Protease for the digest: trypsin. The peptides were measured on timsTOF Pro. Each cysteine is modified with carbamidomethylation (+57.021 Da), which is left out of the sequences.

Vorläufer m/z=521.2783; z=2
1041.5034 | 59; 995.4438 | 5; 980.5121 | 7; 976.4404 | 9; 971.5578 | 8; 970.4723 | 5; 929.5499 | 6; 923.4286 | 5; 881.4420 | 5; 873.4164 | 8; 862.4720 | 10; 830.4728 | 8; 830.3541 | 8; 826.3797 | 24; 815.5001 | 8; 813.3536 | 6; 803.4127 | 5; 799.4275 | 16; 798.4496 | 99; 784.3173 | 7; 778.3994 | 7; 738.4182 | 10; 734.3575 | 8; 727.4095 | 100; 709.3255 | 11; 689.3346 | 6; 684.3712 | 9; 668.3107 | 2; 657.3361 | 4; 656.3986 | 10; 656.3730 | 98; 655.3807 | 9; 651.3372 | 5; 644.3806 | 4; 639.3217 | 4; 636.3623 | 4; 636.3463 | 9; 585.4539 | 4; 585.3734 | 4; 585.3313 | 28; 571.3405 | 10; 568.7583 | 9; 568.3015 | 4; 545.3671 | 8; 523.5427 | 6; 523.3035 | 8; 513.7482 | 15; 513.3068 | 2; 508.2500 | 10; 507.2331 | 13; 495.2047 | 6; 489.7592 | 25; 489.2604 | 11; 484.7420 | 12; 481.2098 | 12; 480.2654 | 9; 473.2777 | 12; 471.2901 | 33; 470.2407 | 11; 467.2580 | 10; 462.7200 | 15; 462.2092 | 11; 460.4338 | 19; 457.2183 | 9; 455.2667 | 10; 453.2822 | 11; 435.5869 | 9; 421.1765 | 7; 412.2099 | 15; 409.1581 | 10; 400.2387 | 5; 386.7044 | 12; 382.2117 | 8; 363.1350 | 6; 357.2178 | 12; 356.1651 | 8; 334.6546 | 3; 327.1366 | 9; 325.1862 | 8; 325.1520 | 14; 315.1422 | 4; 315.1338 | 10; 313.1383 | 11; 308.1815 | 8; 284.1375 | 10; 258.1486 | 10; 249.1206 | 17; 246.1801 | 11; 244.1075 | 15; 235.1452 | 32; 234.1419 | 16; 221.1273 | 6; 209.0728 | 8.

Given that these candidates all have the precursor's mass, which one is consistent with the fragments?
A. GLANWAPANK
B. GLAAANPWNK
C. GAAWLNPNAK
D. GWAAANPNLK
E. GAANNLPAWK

It's D: GWAAANPNLK.

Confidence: 99%
Peak identities:
471.2901,y(4)
585.3313,y(5)
656.3730,y(6)
727.4095,y(7)
798.4496,y(8)
244.1075,b(2)
315.1422,b(3)
457.2183,b(5)
668.3107,b(7)
357.2178,y(3)-NH3
453.2822,y(4)-H2O
568.3015,y(5)-NH3
325.1862,int(PNL)